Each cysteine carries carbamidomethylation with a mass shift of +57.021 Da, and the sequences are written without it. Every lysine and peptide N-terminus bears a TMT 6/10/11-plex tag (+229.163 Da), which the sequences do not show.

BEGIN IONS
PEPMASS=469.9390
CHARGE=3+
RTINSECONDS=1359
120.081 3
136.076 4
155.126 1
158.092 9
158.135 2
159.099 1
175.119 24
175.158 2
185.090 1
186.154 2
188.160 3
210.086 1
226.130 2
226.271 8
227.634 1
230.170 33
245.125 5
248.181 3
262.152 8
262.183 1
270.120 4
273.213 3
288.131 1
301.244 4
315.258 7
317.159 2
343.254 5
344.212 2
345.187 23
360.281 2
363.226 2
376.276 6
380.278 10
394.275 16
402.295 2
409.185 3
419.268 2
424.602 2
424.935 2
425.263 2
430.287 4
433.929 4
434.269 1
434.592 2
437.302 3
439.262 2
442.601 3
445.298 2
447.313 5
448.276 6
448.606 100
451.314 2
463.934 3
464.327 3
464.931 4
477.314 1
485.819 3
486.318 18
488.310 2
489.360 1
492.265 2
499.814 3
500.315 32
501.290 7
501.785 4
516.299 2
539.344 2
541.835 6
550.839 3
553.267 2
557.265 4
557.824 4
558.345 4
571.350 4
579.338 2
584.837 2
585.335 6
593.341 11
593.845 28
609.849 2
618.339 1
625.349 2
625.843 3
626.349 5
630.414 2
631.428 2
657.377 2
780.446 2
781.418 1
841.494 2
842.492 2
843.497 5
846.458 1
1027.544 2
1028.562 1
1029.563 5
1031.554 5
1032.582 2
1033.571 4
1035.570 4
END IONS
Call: ISKPDM[Oxidation]SR (0.99)
Mods: oxidation on M6
Monoisotopic mass: 1406.7957 Da
Matched intensity: 49%
Backbone bonds with an ion: 6 of 7
Protein: Sister chromatid cohesion protein PDS5 homolog B (PDS5B, Q9NTI5)
Protein positions: 870-877
Taxon: Homo sapiens
Residues whose order the peaks leave open: P4-D5
Explained peaks: y1-17 158.092; y1 175.119; cleaved tag 230.170; y2-17 245.125; y2 262.152; a1 315.258; b1 343.254; y3-64 345.187; b3^2 394.275; a2 402.295; y3 409.185; b2 430.287; precursor-64^3 448.606; precursor-18^3 463.934; b5^2 500.315; y5-64 557.265; SKPD internal 657.377

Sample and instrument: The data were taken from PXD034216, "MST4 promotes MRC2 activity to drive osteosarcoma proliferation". Material from Homo sapiens was analysed. The sample: strain: SaOS-2; material: osteosarcoma cells; tmt mix: MST4 overexpression and empty vector control, three replicates each. Protease: trypsin. The peptide ions were fragmented by HCD; the mass spectrometer was Orbitrap Fusion.